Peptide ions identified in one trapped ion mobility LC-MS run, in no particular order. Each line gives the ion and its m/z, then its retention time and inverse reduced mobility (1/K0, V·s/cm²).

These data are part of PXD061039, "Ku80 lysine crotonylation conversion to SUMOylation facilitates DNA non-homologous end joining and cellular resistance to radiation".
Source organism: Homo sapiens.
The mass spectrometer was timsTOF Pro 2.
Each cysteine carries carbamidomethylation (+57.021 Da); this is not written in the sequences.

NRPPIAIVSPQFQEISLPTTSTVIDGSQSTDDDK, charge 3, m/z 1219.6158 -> 1/K0 1.133, RT 72.0 min
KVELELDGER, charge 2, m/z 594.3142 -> 1/K0 0.917, RT 15.1 min
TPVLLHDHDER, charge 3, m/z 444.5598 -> 1/K0 0.760, RT 6.5 min
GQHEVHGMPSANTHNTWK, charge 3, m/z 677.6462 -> 1/K0 0.913, RT 6.5 min
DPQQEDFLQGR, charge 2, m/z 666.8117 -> 1/K0 0.948, RT 24.2 min
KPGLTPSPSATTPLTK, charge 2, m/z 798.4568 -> 1/K0 1.078, RT 17.7 min
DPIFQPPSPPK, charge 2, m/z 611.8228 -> 1/K0 0.920, RT 37.2 min
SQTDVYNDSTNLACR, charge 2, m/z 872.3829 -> 1/K0 1.086, RT 18.7 min
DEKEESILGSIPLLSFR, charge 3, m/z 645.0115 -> 1/K0 0.964, RT 80.9 min
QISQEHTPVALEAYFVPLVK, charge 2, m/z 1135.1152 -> 1/K0 1.270, RT 70.0 min
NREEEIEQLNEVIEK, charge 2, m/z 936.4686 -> 1/K0 1.131, RT 35.4 min
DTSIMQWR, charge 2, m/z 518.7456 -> 1/K0 0.846, RT 34.0 min
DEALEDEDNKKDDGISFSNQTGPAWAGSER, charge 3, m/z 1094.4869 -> 1/K0 1.056, RT 37.2 min
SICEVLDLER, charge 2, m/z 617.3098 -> 1/K0 0.932, RT 44.8 min
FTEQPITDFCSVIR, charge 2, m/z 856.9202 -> 1/K0 1.113, RT 58.6 min
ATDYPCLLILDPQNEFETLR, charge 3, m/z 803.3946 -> 1/K0 0.947, RT 81.4 min
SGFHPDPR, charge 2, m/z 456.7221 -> 1/K0 0.819, RT 3.9 min
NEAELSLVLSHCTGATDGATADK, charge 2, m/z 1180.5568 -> 1/K0 1.353, RT 38.0 min
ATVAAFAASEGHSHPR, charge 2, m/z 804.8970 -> 1/K0 1.137, RT 7.4 min
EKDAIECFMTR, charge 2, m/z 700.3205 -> 1/K0 0.976, RT 27.9 min
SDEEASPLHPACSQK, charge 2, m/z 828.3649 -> 1/K0 1.055, RT 6.8 min
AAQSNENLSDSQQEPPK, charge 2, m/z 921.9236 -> 1/K0 1.124, RT 7.0 min
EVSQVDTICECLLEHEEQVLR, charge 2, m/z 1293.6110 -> 1/K0 1.329, RT 70.7 min
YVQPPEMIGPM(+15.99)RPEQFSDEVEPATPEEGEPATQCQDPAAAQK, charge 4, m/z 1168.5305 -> 1/K0 1.223, RT 48.9 min
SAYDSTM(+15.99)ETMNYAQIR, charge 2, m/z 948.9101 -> 1/K0 1.120, RT 31.5 min
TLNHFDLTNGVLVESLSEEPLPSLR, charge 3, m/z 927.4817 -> 1/K0 0.980, RT 77.8 min
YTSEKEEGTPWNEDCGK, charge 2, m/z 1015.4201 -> 1/K0 1.125, RT 10.5 min
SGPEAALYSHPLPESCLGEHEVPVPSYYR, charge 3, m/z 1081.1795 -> 1/K0 1.132, RT 51.4 min
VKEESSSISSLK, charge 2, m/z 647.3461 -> 1/K0 1.002, RT 6.9 min